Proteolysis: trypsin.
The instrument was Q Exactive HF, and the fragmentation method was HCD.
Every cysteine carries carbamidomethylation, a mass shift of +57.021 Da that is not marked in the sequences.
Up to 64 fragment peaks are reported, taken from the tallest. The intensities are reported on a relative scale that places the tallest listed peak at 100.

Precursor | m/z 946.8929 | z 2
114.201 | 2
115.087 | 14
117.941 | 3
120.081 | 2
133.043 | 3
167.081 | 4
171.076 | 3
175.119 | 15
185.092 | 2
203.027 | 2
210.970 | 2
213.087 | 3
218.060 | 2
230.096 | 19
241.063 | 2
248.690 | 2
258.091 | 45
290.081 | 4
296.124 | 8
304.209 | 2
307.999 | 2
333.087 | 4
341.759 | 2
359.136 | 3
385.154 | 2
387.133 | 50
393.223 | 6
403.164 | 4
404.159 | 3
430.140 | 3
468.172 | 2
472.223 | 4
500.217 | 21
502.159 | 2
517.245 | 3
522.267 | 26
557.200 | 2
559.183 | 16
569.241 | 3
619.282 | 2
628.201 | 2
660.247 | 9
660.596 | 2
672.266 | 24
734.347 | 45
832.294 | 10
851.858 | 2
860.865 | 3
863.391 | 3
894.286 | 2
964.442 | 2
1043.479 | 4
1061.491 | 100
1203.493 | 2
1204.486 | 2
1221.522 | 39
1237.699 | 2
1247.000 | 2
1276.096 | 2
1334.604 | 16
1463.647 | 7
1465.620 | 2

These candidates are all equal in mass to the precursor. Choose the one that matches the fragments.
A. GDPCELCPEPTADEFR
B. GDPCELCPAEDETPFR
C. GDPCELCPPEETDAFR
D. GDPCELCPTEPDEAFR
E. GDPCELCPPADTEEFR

Candidate D: GDPCELCPTEPDEAFR. In terms of matched b and y ions, the counts are 11 for A, 11 for B, 12 for C, 15 for D and 11 for E.

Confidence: secure
Matched peaks: 175.119 = y1, 393.223 = y3, 522.267 = y4, 734.347 = y6, 863.391 = y7, 964.442 = y8, 1061.491 = y9, 1221.522 = y10, 1334.604 = y11, 1463.647 = y12, 860.865 = y14^2+, 430.140 = b4, 559.183 = b5, 672.266 = b6, 832.294 = b7, 619.282 = y5-H2O, 1043.479 = y9-H2O, 1204.486 = y10-NH3, 851.858 = y14-H2O^2+, 185.092 = internal-DP-CO, 213.087 = internal-DP, 230.096 = internal-PC-CO, 258.091 = internal-PC, 290.081 = internal-CE, 359.136 = internal-CPT, 385.154 = internal-CEL-H2O, 387.133 = internal-PCE, 403.164 = internal-CEL, 472.223 = internal-LCPT, 500.217 = internal-PCEL, 502.159 = internal-DPCE, 660.247 = internal-PCELC, 120.081 = imm F, 133.043 = imm C(cam)